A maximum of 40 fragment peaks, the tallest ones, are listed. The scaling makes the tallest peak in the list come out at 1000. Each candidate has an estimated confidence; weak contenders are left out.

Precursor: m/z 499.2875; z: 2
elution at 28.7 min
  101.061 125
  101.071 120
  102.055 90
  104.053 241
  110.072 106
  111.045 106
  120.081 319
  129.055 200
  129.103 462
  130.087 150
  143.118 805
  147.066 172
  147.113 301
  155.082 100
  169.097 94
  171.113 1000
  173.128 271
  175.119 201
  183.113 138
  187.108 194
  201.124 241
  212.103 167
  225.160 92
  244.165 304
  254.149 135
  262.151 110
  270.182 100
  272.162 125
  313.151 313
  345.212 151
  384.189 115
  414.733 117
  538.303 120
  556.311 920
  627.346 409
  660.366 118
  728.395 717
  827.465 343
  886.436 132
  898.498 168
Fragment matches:
147.113,y1
244.165,y2
345.212,y3
556.311,y5
627.346,y6
728.395,y7
827.465,y8
898.498,y9
171.113,b2
270.182,b3
129.103,y1-18
130.087,y1-17
538.303,y5-18
143.118,a2
169.097,int AP
173.128,int VT-28
183.113,int VT-18
201.124,int VT
212.103,int PN
254.149,int AVT-18
272.162,int AVT
313.151,int PNT
384.189,int TAPN
Candidate peptides:
* VAVTAPNTPK [confident]
Share of listed intensity explained: 75% | Bond coverage: 8 of 9

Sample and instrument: Taxon: Drosophila melanogaster. Protein digestion was performed with trypsin. Instrument and fragmentation method: Q Exactive, HCD.